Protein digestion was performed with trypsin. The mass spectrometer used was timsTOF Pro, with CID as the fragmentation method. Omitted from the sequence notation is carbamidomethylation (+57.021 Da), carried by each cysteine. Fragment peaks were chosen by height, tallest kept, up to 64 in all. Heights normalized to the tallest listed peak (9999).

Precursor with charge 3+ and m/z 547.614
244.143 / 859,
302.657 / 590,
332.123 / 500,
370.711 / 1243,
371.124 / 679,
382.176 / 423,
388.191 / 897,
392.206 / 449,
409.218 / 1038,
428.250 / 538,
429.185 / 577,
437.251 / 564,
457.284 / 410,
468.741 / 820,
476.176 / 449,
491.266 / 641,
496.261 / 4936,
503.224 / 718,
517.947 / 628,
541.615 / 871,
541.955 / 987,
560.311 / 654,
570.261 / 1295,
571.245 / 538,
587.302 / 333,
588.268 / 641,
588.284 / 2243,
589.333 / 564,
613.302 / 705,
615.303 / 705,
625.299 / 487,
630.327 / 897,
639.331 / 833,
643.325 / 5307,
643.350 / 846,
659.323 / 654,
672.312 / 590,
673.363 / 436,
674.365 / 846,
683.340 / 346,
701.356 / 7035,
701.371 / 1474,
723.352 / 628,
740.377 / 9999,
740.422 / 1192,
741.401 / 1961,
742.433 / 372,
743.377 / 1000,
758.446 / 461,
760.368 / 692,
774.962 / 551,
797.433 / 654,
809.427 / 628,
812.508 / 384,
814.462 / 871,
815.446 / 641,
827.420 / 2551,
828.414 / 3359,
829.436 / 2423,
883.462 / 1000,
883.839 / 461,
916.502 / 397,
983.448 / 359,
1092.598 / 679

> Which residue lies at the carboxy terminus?
R (arginine).

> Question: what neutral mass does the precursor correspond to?
1639.820 Da, the result of (m/z minus 1.00728) times 3.

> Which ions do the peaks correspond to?
y2-H2O: 244.143
y3: 409.218
y4: 496.261
precursor-H2O+++: 541.615
b6-H2O: 570.261
b6-NH3: 571.245
b6: 588.268
y5-H2O: 625.299
y5: 643.325
a7: 673.363
b7-H2O: 683.340
b7: 701.356
y6-NH3: 723.352
y6: 740.377
y7: 827.420
b9-H2O: 883.462
y10-H2O: 1092.598

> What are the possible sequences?
- AKDESGILSPFSFSR, very high

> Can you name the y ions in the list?
y3, y4, y5, y6 and y7.

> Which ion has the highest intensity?
It is y6 at m/z 740.377: the last 6 residues (PFSFSR), charge 1+.

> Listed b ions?
b6 and b7.

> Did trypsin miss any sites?
The chain stayed uncut after K2, which makes 1.